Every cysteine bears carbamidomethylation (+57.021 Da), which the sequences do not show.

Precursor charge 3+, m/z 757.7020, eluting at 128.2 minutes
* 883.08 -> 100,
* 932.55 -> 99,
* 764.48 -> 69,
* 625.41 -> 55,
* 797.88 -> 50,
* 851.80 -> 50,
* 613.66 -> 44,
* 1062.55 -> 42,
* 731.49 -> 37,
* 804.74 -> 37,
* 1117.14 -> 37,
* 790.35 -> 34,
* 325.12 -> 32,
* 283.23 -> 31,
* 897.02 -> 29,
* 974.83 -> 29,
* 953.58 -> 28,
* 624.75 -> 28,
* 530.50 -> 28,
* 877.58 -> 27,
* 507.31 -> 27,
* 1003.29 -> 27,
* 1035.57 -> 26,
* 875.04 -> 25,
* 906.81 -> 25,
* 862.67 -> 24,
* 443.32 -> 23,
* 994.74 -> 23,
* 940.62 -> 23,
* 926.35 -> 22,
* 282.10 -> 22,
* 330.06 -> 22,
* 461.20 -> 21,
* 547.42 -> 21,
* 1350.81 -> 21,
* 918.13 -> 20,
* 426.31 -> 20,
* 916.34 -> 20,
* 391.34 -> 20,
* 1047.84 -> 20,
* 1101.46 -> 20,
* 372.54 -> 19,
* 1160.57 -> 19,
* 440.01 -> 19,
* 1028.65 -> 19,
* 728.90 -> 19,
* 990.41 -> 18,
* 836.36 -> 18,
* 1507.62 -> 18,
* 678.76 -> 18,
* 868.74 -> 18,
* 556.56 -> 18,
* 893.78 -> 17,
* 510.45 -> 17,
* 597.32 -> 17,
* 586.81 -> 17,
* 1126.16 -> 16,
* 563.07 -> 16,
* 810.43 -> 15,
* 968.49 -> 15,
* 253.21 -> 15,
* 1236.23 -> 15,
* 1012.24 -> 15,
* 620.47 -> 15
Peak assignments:
- 507.31: y4
- 620.47: y5 +I
- 764.48: y7 +SG
- 877.58: y8 +L
- 1350.81: y12
- 862.67: y15^2+ +NQM
- 1012.24: y18^2+ +VIS
- 461.20: b4
- 790.35: b7 +SNQ
- 1507.62: b13
- 797.88: b14^2+ +S
- 883.08: b16^2+ +GI
- 932.55: b17^2+ +V
- 443.32: b4-H2O
- 1062.55: y10 or y19^2+
Ranking:
1. FTVISNQMCQGQLSGIVCTK, 0.99
Modified residues: only the fixed ones | Error: -0.7 ppm | Share of listed intensity explained: 33% | Bonds covered: 11 of 19 | Protein match: Fibrillin-1 (FBN1, P35555) | Position in protein: 187-206 | Organism: Homo sapiens | Precursor neutral mass: 2270.084 Da

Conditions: Material from Homo sapiens was analysed. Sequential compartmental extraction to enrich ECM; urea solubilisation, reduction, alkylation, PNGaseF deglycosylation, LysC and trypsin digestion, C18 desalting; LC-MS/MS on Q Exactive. Conditions of this sample: material: fimbria; clinical group: healthy; extract: ECM-enriched fraction. Protease for the digest: trypsin. Mass spectrometer: Q Exactive. Expect fragment mass errors of up to 0.5 m/z.